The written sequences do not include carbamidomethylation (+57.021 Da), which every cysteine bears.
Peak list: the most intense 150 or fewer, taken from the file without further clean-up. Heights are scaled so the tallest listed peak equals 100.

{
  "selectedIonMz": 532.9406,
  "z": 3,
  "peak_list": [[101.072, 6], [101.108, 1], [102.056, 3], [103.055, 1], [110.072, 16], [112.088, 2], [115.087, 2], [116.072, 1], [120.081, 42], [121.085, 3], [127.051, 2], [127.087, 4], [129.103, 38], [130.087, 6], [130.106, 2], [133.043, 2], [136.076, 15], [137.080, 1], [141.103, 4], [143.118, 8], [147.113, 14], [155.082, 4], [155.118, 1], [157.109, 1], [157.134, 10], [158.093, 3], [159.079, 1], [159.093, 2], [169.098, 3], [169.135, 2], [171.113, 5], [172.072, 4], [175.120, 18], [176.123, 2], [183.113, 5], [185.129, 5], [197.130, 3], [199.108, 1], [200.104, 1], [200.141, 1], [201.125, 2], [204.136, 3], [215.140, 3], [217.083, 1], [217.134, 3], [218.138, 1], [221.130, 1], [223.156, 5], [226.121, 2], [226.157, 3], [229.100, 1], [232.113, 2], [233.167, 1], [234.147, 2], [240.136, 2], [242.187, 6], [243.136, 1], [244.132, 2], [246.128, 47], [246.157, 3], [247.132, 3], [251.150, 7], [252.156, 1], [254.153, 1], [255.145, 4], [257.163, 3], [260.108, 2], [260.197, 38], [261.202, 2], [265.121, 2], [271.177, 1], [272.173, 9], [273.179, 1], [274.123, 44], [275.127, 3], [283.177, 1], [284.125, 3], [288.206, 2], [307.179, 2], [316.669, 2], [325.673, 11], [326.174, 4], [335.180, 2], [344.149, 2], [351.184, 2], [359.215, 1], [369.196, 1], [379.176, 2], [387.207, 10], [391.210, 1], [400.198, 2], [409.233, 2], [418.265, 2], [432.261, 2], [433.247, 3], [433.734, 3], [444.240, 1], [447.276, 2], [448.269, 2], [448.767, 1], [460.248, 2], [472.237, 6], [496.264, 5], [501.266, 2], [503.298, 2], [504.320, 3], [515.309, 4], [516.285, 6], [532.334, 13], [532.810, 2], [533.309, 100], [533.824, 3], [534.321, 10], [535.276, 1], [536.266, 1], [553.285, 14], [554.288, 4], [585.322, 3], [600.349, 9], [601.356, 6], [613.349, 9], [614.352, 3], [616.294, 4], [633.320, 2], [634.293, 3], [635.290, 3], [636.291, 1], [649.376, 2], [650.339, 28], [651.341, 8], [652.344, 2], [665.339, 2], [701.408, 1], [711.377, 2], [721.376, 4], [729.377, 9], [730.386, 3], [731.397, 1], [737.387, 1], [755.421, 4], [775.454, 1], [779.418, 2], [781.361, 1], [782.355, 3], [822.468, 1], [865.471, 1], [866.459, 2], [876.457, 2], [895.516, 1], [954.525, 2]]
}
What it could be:
  SGLKDDLFAPGSHPR (near certain)
Modifications: none
Monoisotopic mass: 1595.8056 Da
Explained intensity: 27%
Bonds covered: 10 of 14
Order not fixed by the main ion series: S1-D5
Peak labels: 101.11 = imm. K; 110.07 = imm. H; 112.09 = imm. R-NH3; 120.08 = imm. F; 121.09 = imm. F 13C; 127.05 = b2-H2O; 157.11 = y1-H2O; 158.09 = y1-NH3; 175.12 = y1; 176.12 = y1 13C; 226.12 = int(APG); 240.14 = b3-H2O; 255.15 = y2-NH3; 272.17 = y2; 273.18 = y2 13C; 316.67 = y6-H2O^2; 325.67 = y6^2; 326.17 = y6^2 13C; 344.15 = int(DDL); 379.18 = int(PGSH); 409.23 = y3; 496.26 = y4; 501.27 = b5; 535.28 = y5-H2O; 536.27 = y5-NH3; 553.29 = y5; 554.29 = y5 13C; 616.29 = b6; 633.32 = y6-NH3; 650.34 = y6; 651.34 = y6 13C; 652.34 = y6 13C2; 711.38 = b7-H2O; 721.38 = y7; 729.38 = b7; 730.39 = b7 13C; 876.46 = b8

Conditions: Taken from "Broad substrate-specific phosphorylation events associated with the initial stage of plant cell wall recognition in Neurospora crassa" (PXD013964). Sample organism: Neurospora crassa. Conditions of this sample: strain: FGSC 2489; genotype: wild type; medium: Vogel's salts, pre-grown on 2% sucrose; treatment: D-xylose; dose: 2 mM; time: 2 minute. The peptides result from digestion with trypsin. The instrument used was Q Exactive.